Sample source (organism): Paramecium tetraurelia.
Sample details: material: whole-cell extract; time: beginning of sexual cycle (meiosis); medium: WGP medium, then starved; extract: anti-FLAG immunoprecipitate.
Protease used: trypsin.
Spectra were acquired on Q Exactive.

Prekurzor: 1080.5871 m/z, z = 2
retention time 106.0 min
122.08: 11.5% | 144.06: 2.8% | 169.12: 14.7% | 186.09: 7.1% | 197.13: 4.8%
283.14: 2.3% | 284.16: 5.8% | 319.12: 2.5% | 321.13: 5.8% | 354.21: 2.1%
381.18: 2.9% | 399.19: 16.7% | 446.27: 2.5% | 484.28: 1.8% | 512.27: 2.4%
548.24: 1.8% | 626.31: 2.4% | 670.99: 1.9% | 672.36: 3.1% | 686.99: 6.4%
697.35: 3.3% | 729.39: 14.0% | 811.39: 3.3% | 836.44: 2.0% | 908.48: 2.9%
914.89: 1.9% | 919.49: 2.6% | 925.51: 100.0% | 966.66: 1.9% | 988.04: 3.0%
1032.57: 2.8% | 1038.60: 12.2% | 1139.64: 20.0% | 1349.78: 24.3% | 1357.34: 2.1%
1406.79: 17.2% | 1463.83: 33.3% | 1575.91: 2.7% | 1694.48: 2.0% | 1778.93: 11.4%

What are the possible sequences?
GQPVSDLGGPITIPVGPETLGR
Conf.: very strong, 99%

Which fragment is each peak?
186.09 is b2; 197.13 is internal PV; 283.14 is b3; 284.16 is internal PVS; 399.19 is internal PVSD; 446.27 is y4; 512.27 is internal PVSDL; 672.36 is y6; 697.35 is b7; 729.39 is y7; 811.39 is b9; 908.48 is y9-NH3; 925.51 is y9; 988.04 is y20++; 1038.60 is y10; 1139.64 is y11; 1349.78 is y13; 1406.79 is y14; 1463.83 is y15

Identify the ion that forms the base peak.
m/z 925.51 corresponds to y9, i.e. the last 9 residues (PVGPETLGR), charge 1+.

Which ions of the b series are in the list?
b2, b3, b7 and b9.